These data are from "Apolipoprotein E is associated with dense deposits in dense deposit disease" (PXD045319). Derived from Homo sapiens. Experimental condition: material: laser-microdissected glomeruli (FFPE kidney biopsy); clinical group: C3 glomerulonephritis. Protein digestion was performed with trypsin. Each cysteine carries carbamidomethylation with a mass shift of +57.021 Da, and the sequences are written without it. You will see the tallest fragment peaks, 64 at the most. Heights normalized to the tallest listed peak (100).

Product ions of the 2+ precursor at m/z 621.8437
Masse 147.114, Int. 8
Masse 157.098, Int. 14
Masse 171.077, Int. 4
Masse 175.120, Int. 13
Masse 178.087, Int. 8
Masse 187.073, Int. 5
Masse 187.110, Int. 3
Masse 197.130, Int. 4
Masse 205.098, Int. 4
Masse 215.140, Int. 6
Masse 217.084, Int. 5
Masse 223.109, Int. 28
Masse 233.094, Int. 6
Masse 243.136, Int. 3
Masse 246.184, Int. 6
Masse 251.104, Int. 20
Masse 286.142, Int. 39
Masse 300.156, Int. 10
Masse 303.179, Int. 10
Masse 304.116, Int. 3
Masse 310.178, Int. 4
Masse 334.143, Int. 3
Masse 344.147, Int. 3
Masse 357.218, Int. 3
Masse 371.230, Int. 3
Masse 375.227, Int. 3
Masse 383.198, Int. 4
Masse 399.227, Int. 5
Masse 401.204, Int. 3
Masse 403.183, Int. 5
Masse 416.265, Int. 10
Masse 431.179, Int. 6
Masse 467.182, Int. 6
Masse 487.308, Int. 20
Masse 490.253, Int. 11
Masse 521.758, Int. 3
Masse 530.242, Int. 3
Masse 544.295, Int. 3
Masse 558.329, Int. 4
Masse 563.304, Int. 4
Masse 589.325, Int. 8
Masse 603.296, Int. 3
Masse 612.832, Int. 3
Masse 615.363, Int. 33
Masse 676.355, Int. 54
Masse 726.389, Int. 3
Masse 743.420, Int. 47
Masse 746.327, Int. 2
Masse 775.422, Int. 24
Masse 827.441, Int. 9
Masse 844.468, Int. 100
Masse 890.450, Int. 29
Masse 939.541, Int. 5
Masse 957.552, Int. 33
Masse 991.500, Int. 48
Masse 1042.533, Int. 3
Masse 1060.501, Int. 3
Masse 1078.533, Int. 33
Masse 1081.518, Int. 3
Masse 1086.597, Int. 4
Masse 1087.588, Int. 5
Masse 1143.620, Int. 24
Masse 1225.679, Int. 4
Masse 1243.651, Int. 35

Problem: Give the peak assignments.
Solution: y7 at 844.468 | y6 at 743.420 | b3 at 286.142 | y5 at 615.363 | y8 at 957.552 | y10 at 1143.620 | b2 at 157.098 | y1 at 175.120 | y3 at 416.265 | y2 at 303.179 | int. GEL at 300.156 | int. LT at 215.140 | int. GE at 187.073 | b4 at 399.227 | y8-18 at 939.541 | y10-18(2+) at 563.304 | y9 at 1086.597 | int. LT-18 at 197.130 | int. GELT at 401.204 | int. EL at 243.136 | y6-17 at 726.389 | a4 at 371.230

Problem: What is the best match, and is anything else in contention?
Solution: {"VGELTQQALQR": "99%"}
Probably mixed in: YSTDVSVDEVK [z=2] - y1 at 147.114 | y2 at 246.184 | b2 at 251.104 | y3 at 375.227 | b4 at 467.182 | y4 at 490.253 | y5 at 589.325 | y6 at 676.355 | y7 at 775.422 | y8 at 890.450 | y9 at 991.500 | y10 at 1078.533